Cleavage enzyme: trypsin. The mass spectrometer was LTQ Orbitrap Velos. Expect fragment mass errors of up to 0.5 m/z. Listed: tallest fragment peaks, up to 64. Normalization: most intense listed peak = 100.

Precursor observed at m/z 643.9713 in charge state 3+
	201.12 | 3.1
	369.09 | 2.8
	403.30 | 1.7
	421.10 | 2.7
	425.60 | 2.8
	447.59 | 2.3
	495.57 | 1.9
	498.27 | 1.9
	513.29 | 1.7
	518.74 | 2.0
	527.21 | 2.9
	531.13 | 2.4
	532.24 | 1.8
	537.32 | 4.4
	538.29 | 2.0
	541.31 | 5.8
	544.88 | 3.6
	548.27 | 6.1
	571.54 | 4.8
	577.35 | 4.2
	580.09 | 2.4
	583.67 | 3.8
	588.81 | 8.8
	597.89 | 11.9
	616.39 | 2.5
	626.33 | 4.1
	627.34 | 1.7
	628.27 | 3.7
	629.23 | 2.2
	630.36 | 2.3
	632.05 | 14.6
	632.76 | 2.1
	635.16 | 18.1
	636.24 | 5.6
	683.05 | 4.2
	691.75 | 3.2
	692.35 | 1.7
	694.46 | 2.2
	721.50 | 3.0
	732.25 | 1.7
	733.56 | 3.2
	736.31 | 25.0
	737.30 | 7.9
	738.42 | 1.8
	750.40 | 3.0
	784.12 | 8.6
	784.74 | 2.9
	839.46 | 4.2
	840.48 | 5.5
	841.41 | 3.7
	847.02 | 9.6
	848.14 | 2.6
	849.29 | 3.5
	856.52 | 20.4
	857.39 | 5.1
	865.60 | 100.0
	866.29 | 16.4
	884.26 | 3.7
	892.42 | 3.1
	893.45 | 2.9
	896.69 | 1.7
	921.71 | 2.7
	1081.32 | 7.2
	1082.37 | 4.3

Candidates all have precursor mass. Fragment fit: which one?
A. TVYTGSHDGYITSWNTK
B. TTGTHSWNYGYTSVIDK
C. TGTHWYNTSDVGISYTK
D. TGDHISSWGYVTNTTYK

Option A, TVYTGSHDGYITSWNTK.

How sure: very strong, 99%
Identified fragments: 201.12 [b2], 531.13 [y4-NH3], 541.31 [b10 2+], 548.27 [y4], 588.81 [b11-H2O 2+], 597.89 [b11 2+], 635.16 [y5], 636.24 [y5 isotope], 691.75 [b13 2+], 733.56 [y13 2+], 736.31 [y6], 737.30 [y6 isotope], 784.12 [y14 2+], 784.74 [b14 2+], 849.29 [y7], 856.52 [y15-H2O 2+], 865.60 [y15 2+], 892.42 [b16 2+], 1081.32 [b10], 1082.37 [b10 isotope]